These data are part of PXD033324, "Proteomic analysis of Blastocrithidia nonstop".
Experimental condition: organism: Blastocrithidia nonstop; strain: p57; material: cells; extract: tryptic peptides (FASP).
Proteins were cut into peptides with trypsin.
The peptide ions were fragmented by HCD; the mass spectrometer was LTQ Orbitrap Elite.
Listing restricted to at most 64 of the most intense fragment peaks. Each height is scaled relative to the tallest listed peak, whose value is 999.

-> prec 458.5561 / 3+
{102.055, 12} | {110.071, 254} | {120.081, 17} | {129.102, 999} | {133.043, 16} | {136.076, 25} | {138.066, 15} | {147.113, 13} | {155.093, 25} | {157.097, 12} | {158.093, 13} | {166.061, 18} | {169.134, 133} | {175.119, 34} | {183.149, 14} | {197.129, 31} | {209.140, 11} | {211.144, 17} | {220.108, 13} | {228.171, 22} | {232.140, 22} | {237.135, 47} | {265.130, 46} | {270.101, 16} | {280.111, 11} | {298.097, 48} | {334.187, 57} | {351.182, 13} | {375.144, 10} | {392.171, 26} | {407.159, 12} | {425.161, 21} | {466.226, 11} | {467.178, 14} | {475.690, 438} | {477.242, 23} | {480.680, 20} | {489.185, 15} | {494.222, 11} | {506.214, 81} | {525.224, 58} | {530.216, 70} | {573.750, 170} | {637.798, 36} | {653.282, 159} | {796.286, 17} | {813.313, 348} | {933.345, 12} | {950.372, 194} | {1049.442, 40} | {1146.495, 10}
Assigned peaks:
imm. H 110.071
imm. F 120.081
imm. C(cam) 133.043
y_1-NH3 158.093
int. PV-CO 169.134
y_1 175.119
int. PV 197.129
int. VH-CO 209.140
b_2-NH3 211.144
b_2 228.171
y_2 232.140
int. VH 237.135
int. HC[Carbamidomethyl]-CO 270.101
int. HC[Carbamidomethyl] 298.097
int. PVH 334.187
y_3-NH3 375.144
y_3 392.171
y_6++ 407.159
y_7-NH3++ 467.178
y_7++ 475.690
y_4-NH3 489.185
int. PVHC[Carbamidomethyl] 494.222
y_4 506.214
y_8++ 525.224
y_9++ 573.750
y_10++ 637.798
y_5 653.282
y_6-NH3 796.286
y_6 813.313
y_7-NH3 933.345
y_7 950.372
y_8 1049.442
y_9 1146.495
Interpretation: VKPVHC[Carbamidomethyl]FNC[Carbamidomethyl]GR (confident)
Modified residues: carbamidomethylation on C6 and carbamidomethylation on C9 | Molecular formula: C58H92N20O15S2 | Theoretical neutral mass: 1372.6492 Da | Error: -2.0 ppm | Share of listed intensity explained: 64% | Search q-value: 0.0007 | Order not fixed by the main ion series: none